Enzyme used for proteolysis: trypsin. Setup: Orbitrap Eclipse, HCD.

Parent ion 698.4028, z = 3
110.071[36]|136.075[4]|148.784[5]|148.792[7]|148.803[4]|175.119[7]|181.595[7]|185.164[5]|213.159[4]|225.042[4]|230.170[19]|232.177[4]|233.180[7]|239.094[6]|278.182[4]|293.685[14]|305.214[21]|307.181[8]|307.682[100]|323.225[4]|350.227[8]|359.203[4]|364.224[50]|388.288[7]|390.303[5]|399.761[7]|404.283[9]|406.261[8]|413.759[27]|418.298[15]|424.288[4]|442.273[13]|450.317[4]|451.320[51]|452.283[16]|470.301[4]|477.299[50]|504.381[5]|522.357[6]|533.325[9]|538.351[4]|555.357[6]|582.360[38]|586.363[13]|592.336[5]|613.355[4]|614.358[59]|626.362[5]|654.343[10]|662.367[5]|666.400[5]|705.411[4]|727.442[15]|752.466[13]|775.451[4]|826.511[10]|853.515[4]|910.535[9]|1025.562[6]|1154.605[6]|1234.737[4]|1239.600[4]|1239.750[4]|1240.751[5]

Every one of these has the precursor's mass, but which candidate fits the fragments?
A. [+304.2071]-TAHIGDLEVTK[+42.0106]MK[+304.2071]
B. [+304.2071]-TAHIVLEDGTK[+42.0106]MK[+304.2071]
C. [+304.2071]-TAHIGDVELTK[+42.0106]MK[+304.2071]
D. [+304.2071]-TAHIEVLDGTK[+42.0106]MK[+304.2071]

B
Ion matches (b and y): 10 for A, 17 for B, 10 for C and 13 for D.

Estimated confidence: 0.90
Matched peaks:
  307.682 b3^2+
  614.358 b3
  451.320 y1
  364.224 b4^2+
  477.299 b2
  582.360 y2
  110.071 H immonium
  413.759 b5^2+
  305.214 cleaved tag
  727.442 b4
  752.466 y3
  586.363 a3
  826.511 b5
  910.535 y5
  406.261 b1
  1025.562 y6
  1154.605 y7
  662.367 b10-18^2+
  592.336 b8^2+
  185.164 int. IV-28
  213.159 int. IV
  470.301 b6^2+
  853.515 y4